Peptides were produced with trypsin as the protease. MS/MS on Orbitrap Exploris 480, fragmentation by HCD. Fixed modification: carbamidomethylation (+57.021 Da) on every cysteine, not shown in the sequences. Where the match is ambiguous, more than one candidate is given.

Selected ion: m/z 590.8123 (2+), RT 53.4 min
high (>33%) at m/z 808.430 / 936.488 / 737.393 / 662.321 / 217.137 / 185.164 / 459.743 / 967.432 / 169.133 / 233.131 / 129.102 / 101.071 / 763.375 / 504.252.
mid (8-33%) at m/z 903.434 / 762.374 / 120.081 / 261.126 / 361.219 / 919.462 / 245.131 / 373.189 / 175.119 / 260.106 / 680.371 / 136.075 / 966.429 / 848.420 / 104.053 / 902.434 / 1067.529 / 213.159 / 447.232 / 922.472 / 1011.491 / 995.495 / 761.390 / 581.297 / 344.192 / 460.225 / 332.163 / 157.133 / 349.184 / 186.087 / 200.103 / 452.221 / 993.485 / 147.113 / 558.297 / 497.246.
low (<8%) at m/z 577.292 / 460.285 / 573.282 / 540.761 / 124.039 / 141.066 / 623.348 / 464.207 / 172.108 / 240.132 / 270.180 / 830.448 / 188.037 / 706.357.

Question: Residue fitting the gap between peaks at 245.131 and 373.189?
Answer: Observed 128.058, residue mass 128.059, matched to glutamine (Q).

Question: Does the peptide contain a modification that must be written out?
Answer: No, there is none to report.

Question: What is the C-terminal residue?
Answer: The residue is arginine (R).

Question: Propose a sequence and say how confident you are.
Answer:
  IMQAGGYVSVR - 99%

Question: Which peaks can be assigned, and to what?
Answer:
101.071 imm Q
104.053 imm M
136.075 imm Y
175.119 y1
186.087 internal AGG
217.137 a2
245.131 b2
344.192 y3-NH3
361.219 y3
373.189 b3
459.743 y9-H2O++
460.285 y4
623.348 y5
680.371 y6
737.393 y7
808.430 y8
919.462 y9-NH3
936.488 y9
1067.529 y10
Looks chimeric with: M[Oxidation]LAGKPYFSVASGGGTGR, 3+, precursor 591.30. Ions: b2 261.126, b3 332.163, y5 447.232, y6 504.252, y8 662.321, y9 761.390, y10 848.420, y11 995.495, b9 1011.491